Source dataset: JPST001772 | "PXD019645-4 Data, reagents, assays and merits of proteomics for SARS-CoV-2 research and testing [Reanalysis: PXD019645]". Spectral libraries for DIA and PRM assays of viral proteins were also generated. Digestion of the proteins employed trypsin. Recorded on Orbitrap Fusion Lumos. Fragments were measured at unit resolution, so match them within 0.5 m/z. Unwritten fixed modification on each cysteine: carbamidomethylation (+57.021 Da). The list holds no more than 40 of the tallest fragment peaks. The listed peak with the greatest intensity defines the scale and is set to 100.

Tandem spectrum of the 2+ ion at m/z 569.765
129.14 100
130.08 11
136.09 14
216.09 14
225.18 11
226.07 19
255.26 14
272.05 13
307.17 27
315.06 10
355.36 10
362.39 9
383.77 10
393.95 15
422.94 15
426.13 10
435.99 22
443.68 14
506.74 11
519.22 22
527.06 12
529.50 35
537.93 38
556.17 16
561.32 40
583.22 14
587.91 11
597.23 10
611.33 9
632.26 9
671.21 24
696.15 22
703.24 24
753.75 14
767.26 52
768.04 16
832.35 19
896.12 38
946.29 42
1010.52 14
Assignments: 129.14 = y1-H2O | 225.18 = b2-H2O | 226.07 = b2-NH3 | 307.17 = y2 | 426.13 = b4-NH3 | 435.99 = y3 | 556.17 = b5 | 583.22 = y4 | 696.15 = y5 | 703.24 = b6 | 767.26 = y6 | 832.35 = b7 | 896.12 = y7 | 1010.52 = y8
Possible sequences:
1) KNEALM(ox)ECK	very strong, 99%
PTMs: oxidation on M6 | Share of listed intensity explained: 47% | Backbone bonds with an ion: 7 of 8 | Order taken from the database: C8-K9